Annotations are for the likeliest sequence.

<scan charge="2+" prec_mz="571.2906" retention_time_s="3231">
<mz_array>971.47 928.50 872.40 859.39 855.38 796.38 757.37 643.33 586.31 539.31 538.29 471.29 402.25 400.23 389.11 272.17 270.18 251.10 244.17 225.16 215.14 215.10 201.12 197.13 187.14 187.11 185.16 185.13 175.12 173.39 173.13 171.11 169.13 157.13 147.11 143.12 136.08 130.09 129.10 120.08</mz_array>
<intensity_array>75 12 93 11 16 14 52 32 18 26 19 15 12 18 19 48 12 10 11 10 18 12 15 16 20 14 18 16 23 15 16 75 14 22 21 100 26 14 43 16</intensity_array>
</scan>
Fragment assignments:
143.12: a2
872.40: y7
971.47: y8
171.11: b2
757.37: y6
272.17: y2
643.33: y5
175.12: y1
400.23: y3
586.31: y4
855.38: y7-17
187.11: int(VD-28)
270.18: b3
215.10: int(VD)
Possible peptides: {"AVVDNGWQPR": "99%"}
Modified residues: none; Theoretical neutral mass: 1140.5676 Da; Mass error: -0.8 ppm; Backbone bonds with an ion: 8 of 9

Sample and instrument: Sample conditions: organism: human gut microbiota; material: fecal microbes (stool). Proteins were proteolysed with trypsin. Precursors were fragmented using HCD; instrument: Orbitrap Fusion.